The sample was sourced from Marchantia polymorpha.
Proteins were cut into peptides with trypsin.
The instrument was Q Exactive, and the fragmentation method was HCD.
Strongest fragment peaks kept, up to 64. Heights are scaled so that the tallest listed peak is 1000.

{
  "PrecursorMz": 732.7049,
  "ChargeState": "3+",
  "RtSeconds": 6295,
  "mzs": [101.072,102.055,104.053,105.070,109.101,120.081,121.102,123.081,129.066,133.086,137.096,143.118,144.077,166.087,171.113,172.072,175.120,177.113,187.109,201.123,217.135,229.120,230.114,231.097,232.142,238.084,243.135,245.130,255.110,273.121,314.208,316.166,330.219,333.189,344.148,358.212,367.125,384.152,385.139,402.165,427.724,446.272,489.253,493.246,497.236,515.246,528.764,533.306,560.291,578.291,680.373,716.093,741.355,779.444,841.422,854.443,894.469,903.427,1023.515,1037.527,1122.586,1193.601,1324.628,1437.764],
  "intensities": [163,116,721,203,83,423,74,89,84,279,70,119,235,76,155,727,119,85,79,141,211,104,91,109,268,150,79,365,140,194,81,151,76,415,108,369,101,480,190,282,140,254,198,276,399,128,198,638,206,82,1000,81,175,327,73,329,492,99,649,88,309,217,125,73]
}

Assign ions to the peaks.
| m/z | ion |
|---|---|
| 175.120 | y1 |
| 232.142 | y2 |
| 333.189 | y3 |
| 446.272 | y4 |
| 533.306 | y5 |
| 680.373 | y6 |
| 779.444 | y7 |
| 894.469 | y8 |
| 1023.515 | y9 |
| 1122.586 | y10 |
| 1193.601 | y11 |
| 1437.764 | y13 |
| 841.422 | y15 2+ |
| 172.072 | b1 |
| 273.121 | b2 |
| 402.165 | b3 |
| 515.246 | b4 |
| 316.166 | y3-NH3 |
| 255.110 | b2-H2O |
| 384.152 | b3-H2O |
| 385.139 | b3-NH3 |
| 497.236 | b4-H2O |
| 741.355 | b6-H2O |
| 854.443 | b7-H2O |
| 144.077 | a1 |
| 143.118 | AV-CO internal |
| 171.113 | AV internal |
| 201.123 | SI internal |
| 217.135 | PF-CO internal |
| 229.120 | VE internal |
| 231.097 | TE internal |
| 243.135 | EL internal |
| 245.130 | PF internal |
| 344.148 | VED internal |
| 358.212 | LPF internal |
| 489.253 | PFLM internal |
| 560.291 | PFLMA internal |
| 101.072 | Imm-Q |
| 102.055 | Imm-E |
| 104.053 | Imm-M |
| 120.081 | Imm-F |

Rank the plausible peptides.
[Carbamyl]-QTELPFLMAVEDVFSITGR (fairly high)

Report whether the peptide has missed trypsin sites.
No, none.